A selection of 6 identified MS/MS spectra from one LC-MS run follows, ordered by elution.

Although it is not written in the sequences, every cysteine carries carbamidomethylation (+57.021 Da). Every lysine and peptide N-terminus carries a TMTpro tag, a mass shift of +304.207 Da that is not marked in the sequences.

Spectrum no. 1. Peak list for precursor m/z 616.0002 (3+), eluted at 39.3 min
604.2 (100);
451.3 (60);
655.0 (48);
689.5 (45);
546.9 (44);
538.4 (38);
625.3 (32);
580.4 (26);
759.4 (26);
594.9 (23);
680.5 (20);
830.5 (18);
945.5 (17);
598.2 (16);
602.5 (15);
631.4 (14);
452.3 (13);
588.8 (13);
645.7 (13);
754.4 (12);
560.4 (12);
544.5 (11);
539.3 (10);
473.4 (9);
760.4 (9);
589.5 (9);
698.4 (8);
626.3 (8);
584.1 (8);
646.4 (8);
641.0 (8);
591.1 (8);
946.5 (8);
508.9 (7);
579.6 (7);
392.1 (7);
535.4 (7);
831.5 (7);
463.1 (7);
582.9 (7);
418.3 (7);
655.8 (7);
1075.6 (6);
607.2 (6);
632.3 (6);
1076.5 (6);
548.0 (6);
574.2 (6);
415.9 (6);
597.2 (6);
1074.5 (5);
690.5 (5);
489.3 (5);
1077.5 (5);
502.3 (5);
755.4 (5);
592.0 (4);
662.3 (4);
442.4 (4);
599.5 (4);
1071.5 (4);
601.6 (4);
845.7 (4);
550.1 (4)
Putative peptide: LAAAQADM[+15.9949]ESSK [very high]
Molecular formula: C65[13C]14H134N16[15N]4O27S
Monoisotopic mass: 1844.9799 Da
Protein: Guanylate kinase (GUK1, Q16774)
Residues: 149-160
Taxon: Homo sapiens
Stretches of unproven order: none
Marked peaks: b1 at 418.3; y1 at 451.3; y1 13C at 452.3; b7^2+ at 473.4; b2 at 489.3; y2 at 538.4; y2 13C at 539.3; y7^2+ at 544.5; b8^2+ at 546.9; b3 at 560.4; b9-H2O^2+ at 602.5; y3 at 625.3; y3 13C at 626.3; b4 at 631.4; b4 13C at 632.3; b10-H2O^2+ at 645.7; b10^2+ at 655.0; b11-H2O^2+ at 689.5; b11^2+ at 698.4; y4 at 754.4; y4 13C at 755.4; b5 at 759.4; b5 13C at 760.4; b6 at 830.5; b6 13C at 831.5; b7 at 945.5; b7 13C at 946.5; b8-H2O at 1074.5

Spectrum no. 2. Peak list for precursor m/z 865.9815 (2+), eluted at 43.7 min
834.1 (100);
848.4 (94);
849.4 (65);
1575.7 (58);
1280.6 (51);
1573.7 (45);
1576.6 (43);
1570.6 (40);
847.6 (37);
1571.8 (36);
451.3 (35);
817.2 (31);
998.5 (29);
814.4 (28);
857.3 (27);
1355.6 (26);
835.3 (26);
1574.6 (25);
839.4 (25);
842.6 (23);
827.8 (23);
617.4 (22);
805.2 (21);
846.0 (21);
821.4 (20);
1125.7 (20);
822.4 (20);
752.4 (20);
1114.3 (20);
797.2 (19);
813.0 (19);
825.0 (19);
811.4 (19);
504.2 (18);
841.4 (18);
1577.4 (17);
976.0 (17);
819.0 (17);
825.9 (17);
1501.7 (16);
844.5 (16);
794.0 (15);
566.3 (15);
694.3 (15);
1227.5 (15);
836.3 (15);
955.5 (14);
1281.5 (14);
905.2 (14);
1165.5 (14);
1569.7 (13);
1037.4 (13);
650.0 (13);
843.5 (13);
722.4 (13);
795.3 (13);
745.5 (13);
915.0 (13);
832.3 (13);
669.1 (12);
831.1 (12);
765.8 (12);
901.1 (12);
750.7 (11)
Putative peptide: AQLQEYQDK [very high]
Molecular formula: C64[13C]14H125N15[15N]4O24
Monoisotopic mass: 1729.9496 Da
Protein: Golgin subfamily B member 1 (GOLGB1, Q14789)
Residues: 2919-2927
Taxon: Homo sapiens
Stretches of unproven order: E5-Y6
Marked peaks: y1 at 451.3; b2 at 504.2; y2 at 566.3; b3 at 617.4; y3 at 694.3; b4 at 745.5; y4-H2O at 839.4; b6 at 1037.4; b7 at 1165.5; y7 at 1227.5; b8 at 1280.6; b8 13C at 1281.5; y8 at 1355.6

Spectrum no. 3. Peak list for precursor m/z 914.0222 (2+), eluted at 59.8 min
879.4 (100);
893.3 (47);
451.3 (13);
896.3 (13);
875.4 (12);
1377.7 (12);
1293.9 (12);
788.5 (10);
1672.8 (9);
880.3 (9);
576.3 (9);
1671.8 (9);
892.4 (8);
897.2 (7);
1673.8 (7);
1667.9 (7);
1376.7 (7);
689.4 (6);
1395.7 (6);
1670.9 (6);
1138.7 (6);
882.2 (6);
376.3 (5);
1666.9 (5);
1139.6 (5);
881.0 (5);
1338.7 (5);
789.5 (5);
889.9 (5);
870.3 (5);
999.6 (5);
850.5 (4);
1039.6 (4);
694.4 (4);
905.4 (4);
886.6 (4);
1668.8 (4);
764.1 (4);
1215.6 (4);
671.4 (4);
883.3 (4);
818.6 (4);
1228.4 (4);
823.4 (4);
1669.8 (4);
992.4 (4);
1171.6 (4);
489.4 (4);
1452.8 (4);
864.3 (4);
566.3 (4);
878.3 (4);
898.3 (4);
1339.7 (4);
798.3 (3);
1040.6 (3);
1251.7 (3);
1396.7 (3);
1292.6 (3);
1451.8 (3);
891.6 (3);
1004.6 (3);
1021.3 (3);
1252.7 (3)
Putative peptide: ALSIVESEQDK [very high]
Molecular formula: C67[13C]14H137N15[15N]4O27
Monoisotopic mass: 1826.0282 Da
Protein: Superkiller complex protein 3 (SKIC3, Q6PGP7)
Residues: 1077-1087
Taxon: Homo sapiens
Stretches of unproven order: E6-S7
Marked peaks: b1 at 376.3; y1 at 451.3; b2 at 489.4; y2 at 566.3; b3 at 576.3; b4-H2O at 671.4; b4 at 689.4; y3 at 694.4; b5 at 788.5; b5 13C at 789.5; y4 at 823.4; y5-H2O at 892.4; b7 at 1004.6; y6 at 1039.6; y6 13C at 1040.6; y7 at 1138.7; y7 13C at 1139.6; y8 at 1251.7; y8 13C at 1252.7; y9 at 1338.7; y9 13C at 1339.7; b10 at 1376.7; y10 at 1451.8

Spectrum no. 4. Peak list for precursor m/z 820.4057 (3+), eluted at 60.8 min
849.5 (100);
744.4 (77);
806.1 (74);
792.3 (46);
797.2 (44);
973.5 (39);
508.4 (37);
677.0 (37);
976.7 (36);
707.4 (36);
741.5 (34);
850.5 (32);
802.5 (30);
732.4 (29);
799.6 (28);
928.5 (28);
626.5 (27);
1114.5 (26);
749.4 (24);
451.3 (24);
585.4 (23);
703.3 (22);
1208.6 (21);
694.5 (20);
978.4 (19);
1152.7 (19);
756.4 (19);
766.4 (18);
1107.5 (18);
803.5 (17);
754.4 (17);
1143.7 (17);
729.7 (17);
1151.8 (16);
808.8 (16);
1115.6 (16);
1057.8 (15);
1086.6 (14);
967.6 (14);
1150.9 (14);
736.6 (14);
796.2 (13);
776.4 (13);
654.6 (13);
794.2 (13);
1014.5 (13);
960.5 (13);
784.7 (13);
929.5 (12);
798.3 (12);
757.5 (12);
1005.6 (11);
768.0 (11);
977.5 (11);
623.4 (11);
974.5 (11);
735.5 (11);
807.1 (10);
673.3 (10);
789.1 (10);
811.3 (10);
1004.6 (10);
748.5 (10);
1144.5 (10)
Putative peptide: FSPYEWHTEEPEDGK [very high]
Molecular formula: C100[13C]14H161N21[15N]4O35
Monoisotopic mass: 2458.1938 Da
Protein: Glutamate receptor 4 (GRIA4, P48058)
Residues: 568-582
Taxon: Homo sapiens
Stretches of unproven order: S2-E5, P11-E12
Marked peaks: y1 at 451.3; y2 at 508.4; y3 at 623.4; b7^2+ at 626.5; y9^2+ at 673.3; b8^2+ at 677.0; b9-H2O^2+ at 732.4; b9^2+ at 741.5; y10^2+ at 766.4; b10^2+ at 806.1; y5 at 849.5; y5 13C at 850.5; b5 at 928.5; b5 13C at 929.5; y6-H2O at 960.5; b13-H2O^2+ at 967.6; b13^2+ at 976.7; y6 at 978.4; y14^2+ at 1004.6; y7 at 1107.5; b6 at 1114.5; b6 13C at 1115.6; y8 at 1208.6

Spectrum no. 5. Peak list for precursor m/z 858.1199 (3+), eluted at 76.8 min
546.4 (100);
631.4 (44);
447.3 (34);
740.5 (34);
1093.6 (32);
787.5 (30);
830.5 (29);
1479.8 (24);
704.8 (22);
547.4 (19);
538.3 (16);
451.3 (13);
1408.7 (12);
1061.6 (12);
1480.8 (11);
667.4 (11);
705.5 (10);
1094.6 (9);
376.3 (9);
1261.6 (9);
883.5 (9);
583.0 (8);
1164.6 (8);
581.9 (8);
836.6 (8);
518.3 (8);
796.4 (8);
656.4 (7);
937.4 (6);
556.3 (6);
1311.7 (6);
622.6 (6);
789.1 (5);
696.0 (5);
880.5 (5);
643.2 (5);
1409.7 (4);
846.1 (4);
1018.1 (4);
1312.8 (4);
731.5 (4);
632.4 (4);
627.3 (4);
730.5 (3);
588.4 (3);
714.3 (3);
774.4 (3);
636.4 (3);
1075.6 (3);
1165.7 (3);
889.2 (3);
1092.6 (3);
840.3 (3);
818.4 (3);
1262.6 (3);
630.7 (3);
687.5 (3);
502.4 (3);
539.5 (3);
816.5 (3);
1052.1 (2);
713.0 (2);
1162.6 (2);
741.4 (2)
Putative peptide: TVMDEGPQVFAPLSEESK [very high]
Molecular formula: C101[13C]14H184N22[15N]4O37S
Monoisotopic mass: 2571.3388 Da
Protein: Centromere/kinetochore protein zw10 homolog (ZW10, O43264)
Residues: 688-705
Taxon: Homo sapiens
Stretches of unproven order: T1-M3, P7-Q8
Marked peaks: b4^2+ at 376.3; y1 at 451.3; y2 at 538.3; y2 13C at 539.5; b8^2+ at 581.9; y8^2+ at 583.0; b9^2+ at 631.4; b3 at 636.4; y9^2+ at 656.4; y3 at 667.4; b10-H2O^2+ at 696.0; b10^2+ at 704.8; b11-H2O^2+ at 731.5; b11^2+ at 740.5; b12^2+ at 789.1; y4 at 796.4; y12^2+ at 818.4; b13-H2O^2+ at 836.6; b5 at 880.5; y5 at 883.5; b6 at 937.4; b16^2+ at 1018.1; b17^2+ at 1061.6; y7 at 1093.6; y7 13C at 1094.6; b8 at 1162.6; y8 at 1164.6; y8 13C at 1165.7; b9 at 1261.6; b9 13C at 1262.6; y9 at 1311.7; y9 13C at 1312.8; b10 at 1408.7; b10 13C at 1409.7; b11 at 1479.8; b11 13C at 1480.8

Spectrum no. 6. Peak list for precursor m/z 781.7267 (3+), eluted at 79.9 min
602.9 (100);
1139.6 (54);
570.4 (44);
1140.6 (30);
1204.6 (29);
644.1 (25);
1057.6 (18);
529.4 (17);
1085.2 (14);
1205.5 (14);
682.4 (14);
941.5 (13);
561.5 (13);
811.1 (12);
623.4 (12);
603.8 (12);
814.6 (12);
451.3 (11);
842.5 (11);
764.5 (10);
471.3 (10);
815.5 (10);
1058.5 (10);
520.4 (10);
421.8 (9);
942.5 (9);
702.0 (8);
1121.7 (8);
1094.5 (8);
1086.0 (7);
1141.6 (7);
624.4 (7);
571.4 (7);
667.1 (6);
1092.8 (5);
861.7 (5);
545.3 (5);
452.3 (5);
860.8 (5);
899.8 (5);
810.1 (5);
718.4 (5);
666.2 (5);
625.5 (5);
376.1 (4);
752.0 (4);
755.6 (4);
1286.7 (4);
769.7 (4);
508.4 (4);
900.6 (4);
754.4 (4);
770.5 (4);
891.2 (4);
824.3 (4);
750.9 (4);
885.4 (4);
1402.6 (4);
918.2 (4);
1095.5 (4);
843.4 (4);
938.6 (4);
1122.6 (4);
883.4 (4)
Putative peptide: DYVCSQFPTPEAVLEGAR [high]
Molecular formula: C97[13C]7H160N24[15N]2O33S
Monoisotopic mass: 2342.1537 Da
Protein: Transcription elongation factor SPT6 (SUPT6H, Q7KZ85)
Residues: 572-589
Taxon: Homo sapiens
Stretches of unproven order: D1-V3, S5-Q6, P8-T9, P10-V13, L14-A17
Marked peaks: b4^2+ at 421.8; y9^2+ at 471.3; b6^2+ at 529.4; y5 at 545.3; y11-H2O^2+ at 561.5; y11^2+ at 570.4; b7^2+ at 602.9; y12^2+ at 644.1; b3 at 682.4; b9^2+ at 702.0; b4-H2O at 824.3; b4 at 842.5; b4 13C at 843.4; y9 at 941.5; y9 13C at 942.5; b6 at 1057.6; b6 13C at 1058.5; b17^2+ at 1085.2; y11-H2O at 1121.7; y11 at 1139.6; y11 13C at 1140.6; b7 at 1204.6; b7 13C at 1205.5; y12 at 1286.7; b9 at 1402.6

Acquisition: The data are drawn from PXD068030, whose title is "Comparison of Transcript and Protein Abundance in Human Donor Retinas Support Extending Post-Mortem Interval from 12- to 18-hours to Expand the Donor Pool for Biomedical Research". Sample species: Homo sapiens. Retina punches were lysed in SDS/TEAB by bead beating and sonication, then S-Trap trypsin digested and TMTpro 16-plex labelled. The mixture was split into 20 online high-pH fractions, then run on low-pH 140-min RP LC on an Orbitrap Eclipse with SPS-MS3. Experimental condition: material: retina (macular punch inferior to fovea); mixed in multiplex: post-mortem interval 12 h and 18 h, 7 donors; fraction: high pH fraction 23% acetonitrile. The protein sample was treated with trypsin for digestion. Peptides were fragmented with CID and the spectra were recorded on Orbitrap Eclipse. Fragments were measured at unit resolution, so match them within 0.5 m/z.